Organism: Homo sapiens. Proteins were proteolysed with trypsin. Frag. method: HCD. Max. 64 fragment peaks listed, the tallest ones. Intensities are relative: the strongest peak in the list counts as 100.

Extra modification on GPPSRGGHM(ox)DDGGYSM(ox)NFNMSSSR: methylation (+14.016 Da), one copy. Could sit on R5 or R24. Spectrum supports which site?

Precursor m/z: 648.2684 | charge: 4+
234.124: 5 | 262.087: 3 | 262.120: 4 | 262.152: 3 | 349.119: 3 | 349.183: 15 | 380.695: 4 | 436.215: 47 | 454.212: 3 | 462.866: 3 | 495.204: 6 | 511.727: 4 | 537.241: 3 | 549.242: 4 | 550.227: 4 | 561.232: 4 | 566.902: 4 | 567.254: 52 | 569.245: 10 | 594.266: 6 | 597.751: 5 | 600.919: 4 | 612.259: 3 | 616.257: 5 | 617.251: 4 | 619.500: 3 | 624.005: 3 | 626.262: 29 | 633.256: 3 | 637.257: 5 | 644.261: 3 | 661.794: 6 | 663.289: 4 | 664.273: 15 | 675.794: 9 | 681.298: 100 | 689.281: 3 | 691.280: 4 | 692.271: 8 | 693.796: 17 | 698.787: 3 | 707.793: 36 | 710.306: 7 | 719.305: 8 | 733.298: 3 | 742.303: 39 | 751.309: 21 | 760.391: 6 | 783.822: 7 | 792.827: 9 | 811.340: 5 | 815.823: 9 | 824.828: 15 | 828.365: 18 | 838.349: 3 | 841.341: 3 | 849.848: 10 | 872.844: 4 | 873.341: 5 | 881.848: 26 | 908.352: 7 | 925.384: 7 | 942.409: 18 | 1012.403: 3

With the modification at R5, the peptide reads GPPSR(me)GGHM(ox)DDGGYSM(ox)NFNMSSSR. Compatible with y4 at 436.215, y5 at 567.254 and y6 at 681.298: R5. Not compatible: R24.

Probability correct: 99%
What each peak is: 262.15 -> y2; 349.18 -> y3; 436.22 -> y4; 567.25 -> y5; 681.30 -> y6; 828.37 -> y7; 942.41 -> y8; 698.79 -> y12++; 760.39 -> b8; 380.70 -> b8++; 454.21 -> b9++; 511.73 -> b10++; 569.25 -> b11++; 597.75 -> b12++; 626.26 -> b13++; 707.79 -> b14++; 751.31 -> b15++; 824.83 -> b16++; 881.85 -> b17++; 637.26 -> b18+++; 1012.40 -> b19++; 549.24 -> y5-H2O; 663.29 -> y6-H2O; 664.27 -> y6-NH3; 811.34 -> y7-NH3; 925.38 -> y8-NH3; 234.12 -> b3-H2O; 617.25 -> b13-H2O++; 742.30 -> b15-H2O++; 815.82 -> b16-H2O++; 872.84 -> b17-H2O++; 873.34 -> b17-NH3++; 262.09 -> int. M(ox)N; 262.12 -> int. NF; 349.12 -> int. SM(ox)N